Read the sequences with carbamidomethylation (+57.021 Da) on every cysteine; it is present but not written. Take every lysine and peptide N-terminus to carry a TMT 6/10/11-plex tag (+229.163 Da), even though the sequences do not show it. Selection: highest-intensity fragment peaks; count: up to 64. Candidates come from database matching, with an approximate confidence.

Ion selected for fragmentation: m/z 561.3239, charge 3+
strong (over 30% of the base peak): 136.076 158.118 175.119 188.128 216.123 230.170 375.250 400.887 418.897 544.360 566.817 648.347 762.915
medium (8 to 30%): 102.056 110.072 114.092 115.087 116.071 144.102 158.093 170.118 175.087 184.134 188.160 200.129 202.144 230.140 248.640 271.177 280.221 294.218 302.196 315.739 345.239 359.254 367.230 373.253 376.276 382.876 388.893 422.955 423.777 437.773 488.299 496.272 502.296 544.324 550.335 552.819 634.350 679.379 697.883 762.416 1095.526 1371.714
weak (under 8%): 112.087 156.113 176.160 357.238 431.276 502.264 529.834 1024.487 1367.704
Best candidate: KASEEEYVIR
Probability: 99%
Theoretical neutral mass: 1680.9452 Da; Precursor mass error: +2.8 ppm; Share of listed intensity explained: 42%; Bonds covered: 9 of 9; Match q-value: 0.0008; Source protein: Rho guanine nucleotide exchange factor 6 (Arhgef6, Q8K4I3); Residues: 637-646; Precursor neutral mass: 1680.950 Da; Order taken from the database: none
Identified fragments: [(566.817, "b6(2+)"), (230.170, "whole tag"), (175.119, "y1"), (648.347, "b7(2+)"), (136.076, "Y immonium"), (502.296, "b5(2+)"), (437.773, "b4(2+)"), (158.093, "y1-NH3"), (550.335, "y4"), (373.253, "b3(2+)"), (102.056, "E immonium"), (1095.526, "y9"), (679.379, "y5"), (271.177, "y2-NH3"), (697.883, "b8(2+)"), (294.218, "b1(2+)"), (1024.487, "y8"), (112.087, "R-NH3 immonium")]

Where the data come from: Organism of origin: Mus musculus. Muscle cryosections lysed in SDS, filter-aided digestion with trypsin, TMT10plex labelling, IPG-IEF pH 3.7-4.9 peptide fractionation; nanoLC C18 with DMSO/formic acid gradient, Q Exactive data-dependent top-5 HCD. Sample conditions: strain: C57BL/6 background; material: tibialis anterior muscle; health: mixed: healthy and Duchenne muscular dystrophy models; time: 16 weeks of age; multiplexed genotypes: wild type, mdx, mdx52 (3 mice each); fraction: IEF fraction 71. The protease used was trypsin. Instrument: Q Exactive, HCD.